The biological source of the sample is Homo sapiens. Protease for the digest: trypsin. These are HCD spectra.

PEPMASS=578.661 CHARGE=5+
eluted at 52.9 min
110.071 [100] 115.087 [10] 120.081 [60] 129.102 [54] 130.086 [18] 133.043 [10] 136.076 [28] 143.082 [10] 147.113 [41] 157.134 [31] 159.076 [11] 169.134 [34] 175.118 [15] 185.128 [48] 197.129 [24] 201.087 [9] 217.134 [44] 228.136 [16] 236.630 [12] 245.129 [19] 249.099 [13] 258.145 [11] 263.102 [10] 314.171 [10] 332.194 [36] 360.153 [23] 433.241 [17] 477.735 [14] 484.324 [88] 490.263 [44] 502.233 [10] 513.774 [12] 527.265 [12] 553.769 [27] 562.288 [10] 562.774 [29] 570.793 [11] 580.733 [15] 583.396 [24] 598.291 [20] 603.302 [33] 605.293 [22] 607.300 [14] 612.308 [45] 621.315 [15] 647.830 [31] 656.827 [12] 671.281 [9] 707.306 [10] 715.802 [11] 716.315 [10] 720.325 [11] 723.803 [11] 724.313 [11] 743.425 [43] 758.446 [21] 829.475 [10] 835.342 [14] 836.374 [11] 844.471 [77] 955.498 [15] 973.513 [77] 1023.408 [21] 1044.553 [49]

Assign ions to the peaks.
110.071 Imm-H, 120.081 Imm-F, 129.102 y1-H2O, 130.086 y1-NH3, 147.113 y1, 169.134 a2, 197.129 b2, 236.630 y5-H2O^2+, 258.145 y2-NH3, 332.194 y3, 360.153 internal PFD, 433.241 y4, 490.263 y5, 502.233 internal PFDAA, 527.265 b10^2+, 570.793 b11^2+, 580.733 y11^2+, 605.293 y6, 612.308 b12-H2O^2+, 621.315 b12^2+, 647.830 b13-H2O^2+, 656.827 b13^2+, 671.281 y13-H2O^2+, 715.802 y14^2+, 720.325 y7, 835.342 y8, 1023.408 y10

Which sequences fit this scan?
VPFDAATLHTSTAM(ox)AAQHGMDDDGTGQK
Probability correct: 0.98
Alternative assignments: none

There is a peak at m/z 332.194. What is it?
At m/z 332.194 the ion is y3, which denotes the last 3 residues (GQK), charge 1+.